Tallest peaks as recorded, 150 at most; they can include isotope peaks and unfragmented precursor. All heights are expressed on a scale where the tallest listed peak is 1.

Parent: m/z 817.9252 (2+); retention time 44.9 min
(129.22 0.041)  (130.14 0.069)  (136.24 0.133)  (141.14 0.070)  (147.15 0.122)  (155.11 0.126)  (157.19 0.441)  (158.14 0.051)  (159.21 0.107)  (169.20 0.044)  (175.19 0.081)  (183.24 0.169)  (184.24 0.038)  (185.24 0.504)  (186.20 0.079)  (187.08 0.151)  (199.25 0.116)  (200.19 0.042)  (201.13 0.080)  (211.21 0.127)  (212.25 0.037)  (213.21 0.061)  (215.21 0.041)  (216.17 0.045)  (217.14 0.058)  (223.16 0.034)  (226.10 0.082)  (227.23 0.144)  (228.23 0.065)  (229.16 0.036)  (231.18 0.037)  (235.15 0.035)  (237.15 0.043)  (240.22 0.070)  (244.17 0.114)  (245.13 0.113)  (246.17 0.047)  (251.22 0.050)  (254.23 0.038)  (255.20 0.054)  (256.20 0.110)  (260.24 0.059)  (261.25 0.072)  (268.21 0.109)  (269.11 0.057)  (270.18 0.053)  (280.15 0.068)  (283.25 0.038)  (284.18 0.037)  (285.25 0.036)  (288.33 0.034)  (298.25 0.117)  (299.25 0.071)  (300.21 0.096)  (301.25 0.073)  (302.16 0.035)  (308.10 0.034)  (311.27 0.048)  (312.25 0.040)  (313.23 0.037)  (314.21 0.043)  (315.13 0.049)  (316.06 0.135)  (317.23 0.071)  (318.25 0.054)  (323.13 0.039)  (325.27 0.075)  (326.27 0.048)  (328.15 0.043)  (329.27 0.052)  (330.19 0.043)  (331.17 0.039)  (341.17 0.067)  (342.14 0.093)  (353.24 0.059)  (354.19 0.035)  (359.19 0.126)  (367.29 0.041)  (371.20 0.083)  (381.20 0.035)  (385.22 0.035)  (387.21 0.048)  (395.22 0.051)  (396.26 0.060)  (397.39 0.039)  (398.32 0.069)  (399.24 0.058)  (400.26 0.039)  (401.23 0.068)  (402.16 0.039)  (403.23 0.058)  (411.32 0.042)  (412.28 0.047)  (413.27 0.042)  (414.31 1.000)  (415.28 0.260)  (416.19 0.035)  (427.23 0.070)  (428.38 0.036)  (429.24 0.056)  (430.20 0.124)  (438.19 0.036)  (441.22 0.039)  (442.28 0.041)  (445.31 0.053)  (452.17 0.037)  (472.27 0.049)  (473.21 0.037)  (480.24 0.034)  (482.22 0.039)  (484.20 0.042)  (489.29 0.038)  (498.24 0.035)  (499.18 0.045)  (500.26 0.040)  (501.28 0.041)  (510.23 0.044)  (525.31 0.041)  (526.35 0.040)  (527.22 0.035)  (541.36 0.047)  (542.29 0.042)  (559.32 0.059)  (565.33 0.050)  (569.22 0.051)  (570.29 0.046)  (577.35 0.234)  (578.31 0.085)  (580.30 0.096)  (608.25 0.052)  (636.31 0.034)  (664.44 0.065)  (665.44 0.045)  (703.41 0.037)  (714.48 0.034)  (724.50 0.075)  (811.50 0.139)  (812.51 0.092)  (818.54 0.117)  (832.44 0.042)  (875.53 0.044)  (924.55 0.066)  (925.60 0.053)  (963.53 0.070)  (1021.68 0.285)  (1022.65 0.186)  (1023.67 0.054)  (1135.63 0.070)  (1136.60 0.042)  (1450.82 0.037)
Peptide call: ALADENPLSFYPGIK (confidence 0.99)
Modified residues: none; Molecular formula: C76H115N17O23; Calculated monoisotopic mass: 1633.8352 Da; Precursor error: +0.4 ppm; Explained intensity: 38%; Protein: Ubiquitin-like protein 4A (551718, A0A7M7R9W6); Observed mass: 1633.836 Da; Stretches of unproven order: A1-L2
Annotated peaks:
| m/z | ion |
|---|---|
| 130.14 | y1-NH3 |
| 136.24 | imm(Y) |
| 147.15 | y1 |
| 157.19 | a2 |
| 185.24 | b2 |
| 256.20 | b3 |
| 260.24 | y2 |
| 300.21 | y3-NH3 |
| 317.23 | y3 |
| 353.24 | b4-H2O |
| 371.20 | b4 |
| 396.26 | y4-H2O |
| 414.31 | y4 |
| 415.28 | y4 isotope |
| 472.27 | a5 |
| 482.22 | b5-H2O |
| 577.35 | y5 |
| 578.31 | y5 isotope |
| 724.50 | y6 |
| 811.50 | y7 |
| 812.51 | y7 isotope |
| 924.55 | y8 |
| 1021.68 | y9 |
| 1022.65 | y9 isotope |
| 1135.63 | y10 |
| 1136.60 | y10 isotope |
| 1450.82 | y13 |

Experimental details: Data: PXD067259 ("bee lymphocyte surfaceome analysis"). Derived from Apis mellifera. Sample details: material: hemocytes; extract: cell-surface tryptic shaving peptides. Digestion protease: trypsin. Mass spectrometer Orbitrap Exploris 240, fragmentation HCD. Fragment tolerance: 0.5 m/z.